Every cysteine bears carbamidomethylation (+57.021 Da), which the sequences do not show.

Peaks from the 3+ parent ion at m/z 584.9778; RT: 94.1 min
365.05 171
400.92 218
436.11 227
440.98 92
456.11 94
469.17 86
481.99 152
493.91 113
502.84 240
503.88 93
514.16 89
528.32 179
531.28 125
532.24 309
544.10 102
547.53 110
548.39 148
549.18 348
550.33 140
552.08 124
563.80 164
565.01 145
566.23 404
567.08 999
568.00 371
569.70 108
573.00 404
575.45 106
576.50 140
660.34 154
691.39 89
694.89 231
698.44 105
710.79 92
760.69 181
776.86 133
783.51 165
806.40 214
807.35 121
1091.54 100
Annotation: 567.08 = b11++; 549.18 = y5; 532.24 = y5-NH3; 502.84 = b10++; 694.89 = b14++; 436.11 = y4; 400.92 = b8++; 806.40 = y8; 760.69 = b15++; 365.05 = y3; 550.33 = y5 13C; 776.86 = y15++; 531.28 = y5-H2O; 807.35 = y8 13C; 493.91 = b10-H2O++; 469.17 = b5-H2O
ID: NSLATLLSFGEAIAMSK [0.90]
Modifications: none; Formula: C77H129N19O25S; Theoretical neutral mass: 1751.9128 Da; Error: -0.7 ppm; Backbone bonds with an ion: 9 of 16; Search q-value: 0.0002; Residues whose order the peaks leave open: N1-S2, L3-S8, S16-K17

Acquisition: Digested with trypsin. For these spectra the fragmentation method was CID. Fragment tolerance: 0.5 m/z.